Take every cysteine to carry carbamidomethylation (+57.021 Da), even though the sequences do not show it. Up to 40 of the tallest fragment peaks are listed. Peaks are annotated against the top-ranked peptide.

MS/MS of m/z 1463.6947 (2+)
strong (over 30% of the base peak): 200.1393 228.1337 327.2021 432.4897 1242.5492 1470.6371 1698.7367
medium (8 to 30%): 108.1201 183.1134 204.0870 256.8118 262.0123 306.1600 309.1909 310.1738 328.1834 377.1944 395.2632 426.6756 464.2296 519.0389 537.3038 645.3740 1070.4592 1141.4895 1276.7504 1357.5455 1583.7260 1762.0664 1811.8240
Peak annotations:
200.1393	a2
228.1337	b2
306.1600	y2
309.1909	b3-18
310.1738	b3-17
327.2021	b3
328.1834	int. VID
377.1944	y3
464.2296	y4
537.3038	b5-18
1070.4592	y9
1141.4895	y10
1242.5492	y11
1357.5455	y12
1470.6371	y13
1583.7260	y14
1698.7367	y15
1811.8240	y16
Candidates: {"QVVIDGETCLLDILDTAGQEEYSAMR": "firm, 99%"}
Mods: only the fixed ones
Elemental formula: C123H200N32O46S2
Calculated mass: 2925.3736 Da
Precursor error: +0.4 ppm
Matched intensity: 76%
Bonds covered: 13 of 25
Measured neutral mass: 2925.375 Da
Residues whose order the peaks leave open: Q1-V2, I4-L10, G18-Y22, M25-R26

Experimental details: Organism of origin: Mus musculus. The sample: strain: C57BL/6J; material: hippocampus; time: 7 days after status epilepticus induction. Protease: trypsin. Source instrument: Q Exactive.